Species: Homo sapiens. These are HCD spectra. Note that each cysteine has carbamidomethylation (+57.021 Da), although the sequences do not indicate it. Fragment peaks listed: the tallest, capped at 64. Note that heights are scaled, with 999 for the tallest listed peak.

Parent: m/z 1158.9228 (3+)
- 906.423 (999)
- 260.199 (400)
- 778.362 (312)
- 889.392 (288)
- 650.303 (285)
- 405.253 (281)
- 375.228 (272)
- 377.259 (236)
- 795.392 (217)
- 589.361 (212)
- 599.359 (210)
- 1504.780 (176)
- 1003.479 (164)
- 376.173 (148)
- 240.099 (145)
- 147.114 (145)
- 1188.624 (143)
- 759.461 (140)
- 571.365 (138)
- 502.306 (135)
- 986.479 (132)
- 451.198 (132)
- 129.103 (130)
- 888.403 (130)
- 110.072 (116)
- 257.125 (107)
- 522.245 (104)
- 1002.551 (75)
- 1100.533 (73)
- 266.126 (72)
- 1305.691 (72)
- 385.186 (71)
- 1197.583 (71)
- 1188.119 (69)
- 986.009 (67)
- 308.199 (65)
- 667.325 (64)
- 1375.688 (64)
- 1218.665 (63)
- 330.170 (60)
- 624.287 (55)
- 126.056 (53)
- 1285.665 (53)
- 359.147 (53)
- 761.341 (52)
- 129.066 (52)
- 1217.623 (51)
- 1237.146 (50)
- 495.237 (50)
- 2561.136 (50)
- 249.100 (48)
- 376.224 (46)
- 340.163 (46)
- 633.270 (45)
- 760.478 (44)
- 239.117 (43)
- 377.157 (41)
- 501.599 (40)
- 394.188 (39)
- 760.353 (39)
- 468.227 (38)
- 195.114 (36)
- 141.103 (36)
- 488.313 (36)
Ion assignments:
m/z 110.072: immonium H
m/z 129.103: y1-H2O
m/z 147.114: y1
m/z 195.114: internal PP
m/z 249.100: b2-NH3
m/z 257.125: internal QQ
m/z 260.199: y2
m/z 266.126: b2
m/z 308.199: internal PPI
m/z 330.170: internal TID
m/z 340.163: internal PANG
m/z 375.228: y3
m/z 376.173: b3-H2O
m/z 377.157: b3-NH3
m/z 385.186: internal QQQ
m/z 394.188: b3
m/z 405.253: internal PPPI
m/z 488.313: y4
m/z 502.306: internal PPPPI
m/z 522.245: b4
m/z 589.361: y5
m/z 599.359: internal PPPPPI
m/z 633.270: b5-NH3
m/z 650.303: b5
m/z 759.461: y7
m/z 760.353: b6-H2O
m/z 761.341: b6-NH3
m/z 778.362: b6
m/z 888.403: b7-H2O
m/z 889.392: b7-NH3
m/z 906.423: b7
m/z 986.009: y19^2
m/z 1002.551: y9
m/z 1003.479: b8
m/z 1100.533: b9
m/z 1188.119: y23^2
m/z 1188.624: y23^2+i
m/z 1197.583: b10
m/z 1217.623: y11
m/z 1375.688: y13
m/z 1504.780: b13
Match: HQQQQQQPPPPPIPANGQQASSQNEGLTIDLK (very strong)
Mods: none
Formula: C148H236N46O51
Monoisotopic mass: 3473.7288 Da
Precursor error: +5.1 ppm
Bond coverage: 19 of 31
Protein: Non-POU domain-containing octamer-binding protein (NONO, Q15233)